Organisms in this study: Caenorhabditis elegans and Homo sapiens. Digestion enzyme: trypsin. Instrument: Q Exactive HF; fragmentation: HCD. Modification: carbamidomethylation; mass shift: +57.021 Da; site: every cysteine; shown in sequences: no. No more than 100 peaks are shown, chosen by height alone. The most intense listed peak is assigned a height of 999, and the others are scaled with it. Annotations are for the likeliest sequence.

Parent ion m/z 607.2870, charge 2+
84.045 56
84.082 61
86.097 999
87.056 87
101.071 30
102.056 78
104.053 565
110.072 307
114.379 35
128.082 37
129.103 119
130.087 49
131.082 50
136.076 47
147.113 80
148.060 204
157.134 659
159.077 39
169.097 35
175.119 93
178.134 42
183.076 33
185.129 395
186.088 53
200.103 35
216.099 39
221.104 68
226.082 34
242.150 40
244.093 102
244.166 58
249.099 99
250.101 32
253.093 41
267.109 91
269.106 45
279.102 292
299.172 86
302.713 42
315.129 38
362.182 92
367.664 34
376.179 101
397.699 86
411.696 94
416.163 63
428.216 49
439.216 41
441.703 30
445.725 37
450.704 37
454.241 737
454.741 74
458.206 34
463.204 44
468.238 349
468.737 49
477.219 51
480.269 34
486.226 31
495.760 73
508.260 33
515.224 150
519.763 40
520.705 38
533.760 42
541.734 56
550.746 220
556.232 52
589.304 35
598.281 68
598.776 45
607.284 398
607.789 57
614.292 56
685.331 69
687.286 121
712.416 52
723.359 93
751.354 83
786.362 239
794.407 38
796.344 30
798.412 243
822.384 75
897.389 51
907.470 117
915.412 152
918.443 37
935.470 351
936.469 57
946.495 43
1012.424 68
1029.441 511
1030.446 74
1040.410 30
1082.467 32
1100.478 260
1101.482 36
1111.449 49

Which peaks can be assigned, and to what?
  148.06 y1
  279.10 y2
  416.16 y3
  687.29 y5
  786.36 y6
  915.41 y7
  458.21 y7++
  1029.44 y8
  515.22 y8++
  1100.48 y9
  550.75 y9++
  185.13 b2
  299.17 b3
  428.22 b4
  798.41 b7
  935.47 b8
  468.24 b8++
  533.76 b9++
  897.39 y7-H2O
  1012.42 y8-NH3
  1082.47 y9-H2O
  541.73 y9-H2O++
  918.44 b8-NH3
  157.13 a2
  907.47 a8
  598.28 prec-H2O++
  598.78 prec-NH3++
  607.28 prec++
  186.09 int(AN)
  216.10 int(NE-CO)
  226.08 int(NE-H2O)
  244.09 int(NE)
  253.09 int(DH)
  269.11 int(HM)
  315.13 int(ANE)
  508.26 int(VRDH)
  84.05 immonium E-H2O
  86.10 immonium L/I
  87.06 immonium N
  102.06 immonium E
  104.05 immonium M
  110.07 immonium H
  468.74 b8++ 13C
  607.79 prec++ 13C
  936.47 b8 13C
  1030.45 y8 13C
  1101.48 y9 13C

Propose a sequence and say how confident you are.
LANEVRDHME (near certain, 99%)

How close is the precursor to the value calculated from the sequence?
The m/z should be 607.2851 in theory, so the error is +3.1 ppm.